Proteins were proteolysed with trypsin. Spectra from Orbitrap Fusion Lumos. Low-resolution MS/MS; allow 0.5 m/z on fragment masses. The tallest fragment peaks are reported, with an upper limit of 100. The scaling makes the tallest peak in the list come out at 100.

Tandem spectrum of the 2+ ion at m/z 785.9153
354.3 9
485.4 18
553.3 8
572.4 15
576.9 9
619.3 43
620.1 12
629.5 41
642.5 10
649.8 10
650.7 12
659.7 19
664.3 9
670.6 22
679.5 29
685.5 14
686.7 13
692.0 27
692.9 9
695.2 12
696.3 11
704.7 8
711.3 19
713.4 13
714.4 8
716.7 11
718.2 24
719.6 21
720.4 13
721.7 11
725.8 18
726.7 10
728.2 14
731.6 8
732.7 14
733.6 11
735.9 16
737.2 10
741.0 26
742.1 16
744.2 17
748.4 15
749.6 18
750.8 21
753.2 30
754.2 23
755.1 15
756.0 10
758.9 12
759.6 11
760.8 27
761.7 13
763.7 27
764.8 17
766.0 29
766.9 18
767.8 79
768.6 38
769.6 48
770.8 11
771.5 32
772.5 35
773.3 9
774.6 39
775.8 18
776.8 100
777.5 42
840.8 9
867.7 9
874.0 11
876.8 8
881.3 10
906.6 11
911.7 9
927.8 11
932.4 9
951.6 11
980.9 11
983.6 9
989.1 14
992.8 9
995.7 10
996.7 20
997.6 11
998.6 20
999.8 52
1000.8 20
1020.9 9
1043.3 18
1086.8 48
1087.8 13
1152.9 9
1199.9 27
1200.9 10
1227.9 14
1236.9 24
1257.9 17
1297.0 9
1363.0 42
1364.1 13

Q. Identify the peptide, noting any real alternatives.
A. HAYLSPDQALSIQK [near certain]

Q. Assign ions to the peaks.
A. {"y6": 659.7, "y9": 999.8, "y10": 1086.8, "y11": 1199.9, "y12": 1363.0, "b4": 485.4, "b5": 572.4, "b9": 983.6, "b3-18": 354.3, "precursor-18(2+)": 776.8, "y9 13C": 1000.8, "y10 13C": 1087.8, "y11 13C": 1200.9, "y12 13C": 1364.1}